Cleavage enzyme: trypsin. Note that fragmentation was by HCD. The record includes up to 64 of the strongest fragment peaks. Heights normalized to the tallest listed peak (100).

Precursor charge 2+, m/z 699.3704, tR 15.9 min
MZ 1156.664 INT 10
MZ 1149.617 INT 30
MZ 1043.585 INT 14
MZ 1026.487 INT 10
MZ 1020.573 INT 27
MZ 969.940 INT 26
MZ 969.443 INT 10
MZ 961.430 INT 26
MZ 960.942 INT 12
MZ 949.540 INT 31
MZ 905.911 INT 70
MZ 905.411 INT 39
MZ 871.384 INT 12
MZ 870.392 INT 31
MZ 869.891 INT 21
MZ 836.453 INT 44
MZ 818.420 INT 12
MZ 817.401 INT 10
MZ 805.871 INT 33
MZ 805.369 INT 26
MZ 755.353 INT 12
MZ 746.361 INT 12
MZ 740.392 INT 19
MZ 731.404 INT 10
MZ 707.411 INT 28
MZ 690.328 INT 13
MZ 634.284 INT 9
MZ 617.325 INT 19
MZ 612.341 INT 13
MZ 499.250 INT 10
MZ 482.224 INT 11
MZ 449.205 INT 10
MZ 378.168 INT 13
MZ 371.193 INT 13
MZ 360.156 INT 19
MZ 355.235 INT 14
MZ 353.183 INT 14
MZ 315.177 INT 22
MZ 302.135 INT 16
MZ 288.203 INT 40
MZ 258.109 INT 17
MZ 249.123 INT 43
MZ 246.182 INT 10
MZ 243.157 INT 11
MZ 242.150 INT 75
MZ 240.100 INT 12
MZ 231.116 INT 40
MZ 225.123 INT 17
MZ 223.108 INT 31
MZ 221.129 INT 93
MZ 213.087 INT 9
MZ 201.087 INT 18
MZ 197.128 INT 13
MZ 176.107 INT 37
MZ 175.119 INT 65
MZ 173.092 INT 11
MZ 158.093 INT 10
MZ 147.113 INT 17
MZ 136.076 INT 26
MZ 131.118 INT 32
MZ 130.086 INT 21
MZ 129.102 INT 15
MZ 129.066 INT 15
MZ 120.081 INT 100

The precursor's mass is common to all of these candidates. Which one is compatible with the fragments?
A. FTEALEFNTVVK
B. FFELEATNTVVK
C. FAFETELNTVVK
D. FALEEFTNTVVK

Candidate A, FTEALEFNTVVK. Matches (b and y ions) = 10 for A, 2 for B, 2 for C and 2 for D.

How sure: 99%
Annotation: 147.11 (y1), 246.18 (y2), 707.41 (y6), 836.45 (y7), 949.54 (y8), 1020.57 (y9), 1149.62 (y10), 249.12 (b2), 378.17 (b3), 449.21 (b4), 129.10 (y1-H2O), 130.09 (y1-NH3), 617.33 (y11-NH3^2), 231.12 (b2-H2O), 360.16 (b3-H2O), 221.13 (a2), 302.14 (internal TEA), 120.08 (imm. F)